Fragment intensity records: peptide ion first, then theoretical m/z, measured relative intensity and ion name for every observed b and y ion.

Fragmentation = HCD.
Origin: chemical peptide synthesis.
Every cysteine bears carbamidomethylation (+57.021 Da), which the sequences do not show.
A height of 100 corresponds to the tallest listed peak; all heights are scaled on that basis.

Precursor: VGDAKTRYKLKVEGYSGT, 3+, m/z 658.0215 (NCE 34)
120.0655 100 y1
157.0972 27 b2
177.0870 43 y2
264.1190 11 y3
272.1241 42 b3
343.1612 10 b4
364.7061 3 b7(2+)
427.1823 3 y4
510.2853 9 b9(2+)
566.8273 10 b10(2+)
572.3038 5 b6
613.2464 3 y6
630.8748 20 b11(2+)
680.4090 13 b12(2+)
728.4050 10 b7
744.9303 15 b13(2+)
751.4041 9 y13(2+)
773.4410 20 b14(2+)
815.4516 9 y14(2+)
850.9702 15 y15(2+)
854.9727 48 b15(2+)
891.4683 6 b8
898.4887 28 b16(2+)
908.4836 16 y16(2+)
926.9995 24 b17(2+)
936.9943 43 y17(2+)
953.4938 4 y9
1019.5632 15 b9
1132.6473 13 b10
1244.6521 3 y11
1260.7423 9 b11

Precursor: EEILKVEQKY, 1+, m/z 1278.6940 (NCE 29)
259.0925 26 b2
310.1761 6 y2
372.1765 74 b3
438.2347 5 y3
485.2606 50 b4
567.2773 8 y4
613.3555 33 b5
666.3457 28 y5
712.4240 100 b6
794.4407 28 y6
841.4666 54 b7
907.5247 14 y7
969.5251 34 b8
1020.6088 8 y8
1097.6201 48 b9
1149.6514 2 y9

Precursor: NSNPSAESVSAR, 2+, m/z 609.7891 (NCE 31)
175.1190 5 y1
202.0822 35 b2
246.1561 3 y2
316.1252 15 b3
333.1881 5 y3
432.2565 3 y4
452.2302 32 y9(2+)
509.2516 10 y10(2+)
519.2885 13 y5
648.3311 12 y6
719.3682 14 y7
806.4003 16 y8
903.4531 100 y9
1017.4960 8 y10

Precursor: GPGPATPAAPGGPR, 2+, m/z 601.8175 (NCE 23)
155.0815 5 b2
212.1030 2 b3
309.1557 3 b4
361.7008 2 y8(2+)
380.1928 13 b5
412.2247 1 y9(2+)
481.2405 35 b6
483.2674 13 y5
496.2696 27 y11(2+)
524.7803 20 y12(2+)
554.3045 4 y6
573.3067 8 y13(2+)
625.3416 3 y7
649.3304 2 b8
720.3675 6 b9
722.3944 100 y8
823.4421 16 y9
894.4792 2 y10
991.5320 2 y11
1048.5535 10 y12

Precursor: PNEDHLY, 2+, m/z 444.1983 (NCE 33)
182.0812 35 y1
212.1030 21 b2
295.1652 18 y2
297.1194 52 b5(2+)
341.1456 10 b3
353.6614 8 b6(2+)
432.2242 18 y3
456.1725 38 b4
547.2511 10 y4
593.2314 100 b5
676.2937 11 y5
706.3155 6 b6
790.3366 41 y6

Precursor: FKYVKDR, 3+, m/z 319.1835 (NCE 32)
175.1190 94 y1
276.1707 15 b2
290.1459 69 y2
340.6899 12 y5(2+)
404.7374 19 y6(2+)
418.2408 81 y3
439.2340 11 b3
517.3093 97 y4
680.3726 100 y5

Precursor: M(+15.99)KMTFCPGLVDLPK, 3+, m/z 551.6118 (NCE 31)
147.1128 11 y1
244.1656 37 y2
254.6165 1 b4(2+)
276.1376 7 b2
328.1508 4 b5(2+)
357.2496 16 y3
407.1781 5 b3
408.1661 9 b6(2+)
419.7553 66 y8(2+)
472.2766 14 y4
485.2032 3 b8(2+)
499.7706 7 y9(2+)
508.2258 14 b4
571.3450 28 y5
655.2942 35 b5
684.4291 15 y6
741.4505 32 y7
815.3249 16 b6
838.5033 100 y8
969.3991 5 b8
998.5339 3 y9

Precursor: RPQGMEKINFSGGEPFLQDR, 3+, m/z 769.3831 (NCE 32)
175.1190 28 y1
254.1611 11 b2
388.2085 11 y6(2+)
418.2045 11 y3
470.7553 17 b8(2+)
527.7767 17 b9(2+)
531.2885 11 y4
570.2817 17 b5
601.3110 17 b10(2+)
644.8270 6 b11(2+)
678.3569 11 y5
699.3243 50 b6
766.3698 22 b14(2+)
775.4097 100 y6
827.4193 39 b7
904.4523 11 y7
940.5033 17 b8
961.4738 17 y8
1018.4952 61 y9
1105.5272 83 y10
1252.5957 28 y11
1366.6385 33 y12

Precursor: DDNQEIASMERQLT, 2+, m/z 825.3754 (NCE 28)
120.0655 3 y1
231.0612 9 b2
233.1496 7 y2
345.1041 13 b3
361.2082 2 y3
473.1627 25 b4
517.3093 16 y4
602.2053 55 b5
645.2750 6 b11(2+)
646.3519 20 y5
709.3043 9 b12(2+)
715.2893 14 b6
765.8463 4 b13(2+)
777.3923 21 y6
786.3264 7 b7
864.4244 60 y7
935.4615 100 y8
1048.5455 46 y9
1177.5881 25 y10
1289.5426 5 b11
1305.6467 2 y11
1417.6012 3 b12

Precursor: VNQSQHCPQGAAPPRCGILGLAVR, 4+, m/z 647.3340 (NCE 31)
175.1190 14 y1
214.1186 23 b2
274.1874 2 y2
314.7107 1 y6(2+)
342.1772 9 b3
345.2245 4 y3
427.6823 4 b7(2+)
429.2092 2 b4
436.9238 10 y12(3+)
458.3085 2 y4
476.2087 4 b8(2+)
515.3300 10 y5
540.2380 1 b9(2+)
568.7487 3 b10(2+)
578.3262 8 y17(3+)
604.2673 2 b11(2+)
606.3557 9 y11(2+)
628.4141 6 y6
631.6697 4 y18(3+)
654.8821 82 y12(2+)
677.3560 14 y19(3+)
690.4006 36 y13(2+)
694.3267 3 b6
710.3424 9 b20(3+)
725.9192 23 y14(2+)
748.0371 3 b21(3+)
749.0529 25 y21(3+)
754.4299 100 y15(2+)
791.7391 15 y22(3+)
829.7534 25 y23(3+)
854.3574 7 b7
866.9856 67 y17(2+)
947.0009 24 y18(2+)
951.4101 2 b8
958.5502 2 y9
1015.5304 10 y19(2+)
1123.0757 2 y21(2+)

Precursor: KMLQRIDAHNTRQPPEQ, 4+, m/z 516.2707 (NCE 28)
147.0764 47 y1
373.1718 4 y3
443.2524 4 b7(2+)
470.2245 6 y4
488.9333 6 b12(3+)
531.6194 24 b13(3+)
547.3004 6 b9(2+)
563.9704 18 b14(3+)
596.3213 4 b15(3+)
639.3355 100 b16(3+)
645.3269 12 y16(3+)
796.9255 4 b13(2+)
885.4975 2 b7

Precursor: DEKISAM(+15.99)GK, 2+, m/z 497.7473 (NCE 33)
147.1128 22 y1
204.1343 25 y2
245.0768 18 b2
351.1697 17 y3
373.1718 9 b3
375.7126 38 y7(2+)
422.2068 18 y4
440.2339 17 y8(2+)
486.2558 20 b4
509.2388 100 y5
573.2878 4 b5
622.3229 99 y6
644.3250 4 b6
750.4178 26 y7

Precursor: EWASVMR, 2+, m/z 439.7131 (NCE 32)
175.1190 24 y1
306.1594 25 y2
316.1292 3 b2
405.2278 23 y3
492.2599 67 y4
563.2970 100 y5
749.3763 3 y6

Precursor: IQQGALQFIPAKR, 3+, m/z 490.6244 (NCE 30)
175.1190 8 y1
236.1555 14 y4(2+)
242.1499 33 b2
366.2318 2 y6(2+)
370.2085 12 b3
374.2510 4 y3
430.2610 4 y7(2+)
471.3038 100 y4
486.8031 9 y8(2+)
498.2671 11 b5
550.8324 19 y10(2+)
584.3879 16 y5
611.3511 3 b6
614.8617 21 y11(2+)
678.8909 6 y12(2+)
731.4563 32 y6
739.4097 6 b7
859.5148 16 y7
886.4781 5 b8
972.5989 4 y8
1043.6360 2 y9